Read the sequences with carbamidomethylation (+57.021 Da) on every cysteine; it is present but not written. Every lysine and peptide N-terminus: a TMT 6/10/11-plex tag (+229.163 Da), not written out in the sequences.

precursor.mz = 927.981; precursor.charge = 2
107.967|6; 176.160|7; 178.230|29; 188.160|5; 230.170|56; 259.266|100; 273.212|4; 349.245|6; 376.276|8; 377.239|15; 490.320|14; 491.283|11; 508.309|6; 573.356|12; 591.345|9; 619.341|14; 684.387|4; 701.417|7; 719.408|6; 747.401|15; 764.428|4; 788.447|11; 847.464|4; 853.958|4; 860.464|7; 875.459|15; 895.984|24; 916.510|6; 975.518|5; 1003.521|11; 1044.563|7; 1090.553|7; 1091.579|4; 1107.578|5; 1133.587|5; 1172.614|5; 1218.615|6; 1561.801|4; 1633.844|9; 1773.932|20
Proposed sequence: FNQQQQSQM(ox)NK
Reliability: 99%
Backbone bonds with an ion: 10 of 10; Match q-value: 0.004; Protein match: Spore coat protein F-like protein YhcQ (yhcQ, P54601); Taxon: Bacillus subtilis
Fragment annotation: whole tag = 230.170; a1 = 349.245; y1 = 376.276; b1 = 377.239; y2 = 490.320; b2 = 491.283; y3-CH4SO = 573.356; a3 = 591.345; b3 = 619.341; y4-CH4SO = 701.417; a4 = 719.408; b4 = 747.401; y5-CH4SO = 788.447; a5 = 847.464; b5 = 875.459; parent-CH4SO²⁺ = 895.984; y6-CH4SO = 916.510; a6 = 975.518; b6 = 1003.521; y7-CH4SO = 1044.563; b7 = 1090.553; b8 = 1218.615

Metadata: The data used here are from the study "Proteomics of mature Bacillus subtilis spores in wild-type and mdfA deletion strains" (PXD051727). The sample analysed here came from Bacillus subtilis PY79. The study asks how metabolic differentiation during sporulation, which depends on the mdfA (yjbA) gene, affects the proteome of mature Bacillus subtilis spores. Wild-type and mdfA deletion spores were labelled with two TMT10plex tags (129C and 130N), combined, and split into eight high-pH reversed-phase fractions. The sample was digested using trypsin. Acquired on Orbitrap Fusion.